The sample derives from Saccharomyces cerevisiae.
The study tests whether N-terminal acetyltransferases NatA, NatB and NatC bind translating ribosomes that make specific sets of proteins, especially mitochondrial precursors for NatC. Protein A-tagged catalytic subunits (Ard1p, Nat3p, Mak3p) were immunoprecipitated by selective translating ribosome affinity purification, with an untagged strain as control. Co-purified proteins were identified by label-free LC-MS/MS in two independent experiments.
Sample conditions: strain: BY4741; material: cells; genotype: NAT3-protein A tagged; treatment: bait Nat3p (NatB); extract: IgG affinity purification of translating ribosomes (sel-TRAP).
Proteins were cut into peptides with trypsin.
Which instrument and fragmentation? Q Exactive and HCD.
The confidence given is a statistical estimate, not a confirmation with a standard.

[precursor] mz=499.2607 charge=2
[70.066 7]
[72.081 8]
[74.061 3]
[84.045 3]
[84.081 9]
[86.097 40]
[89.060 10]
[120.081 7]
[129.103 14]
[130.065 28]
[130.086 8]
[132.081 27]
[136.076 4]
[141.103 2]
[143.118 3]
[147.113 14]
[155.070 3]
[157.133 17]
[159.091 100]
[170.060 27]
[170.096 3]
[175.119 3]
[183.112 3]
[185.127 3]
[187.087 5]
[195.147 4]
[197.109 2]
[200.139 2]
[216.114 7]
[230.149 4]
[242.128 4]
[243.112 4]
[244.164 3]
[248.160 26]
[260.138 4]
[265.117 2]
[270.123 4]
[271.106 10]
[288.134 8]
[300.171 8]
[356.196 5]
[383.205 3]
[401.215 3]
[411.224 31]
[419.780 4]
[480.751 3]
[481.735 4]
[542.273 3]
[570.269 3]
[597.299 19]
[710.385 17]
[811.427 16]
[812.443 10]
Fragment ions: 147.113 [y1 +K] | 248.160 [y2 +T] | 411.224 [y3 +Y] | 597.299 [y4 +W] | 710.385 [y5 +L] | 811.427 [y6 +T] | 288.134 [b2 +WT] | 401.215 [b3 +L] | 129.103 [y1-18] | 130.086 [y1-17] | 230.149 [y2-18] | 270.123 [b2-18] | 383.205 [b3-18] | 260.138 [a2] | 265.117 [YT internal] | 300.171 [LW internal] | 74.061 [immonium T] | 84.081 [immonium K-17] | 86.097 [immonium L/I] | 136.076 [immonium Y] | 159.091 [immonium W]
Interpretation: WTLWYTK, firm, 99%
Modifications: none | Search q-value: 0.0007 | Protein match: Eukaryotic translation initiation factor 4E (CDC33, P07260) | Protein's organism: Saccharomyces cerevisiae | Order not fixed by the main ion series: none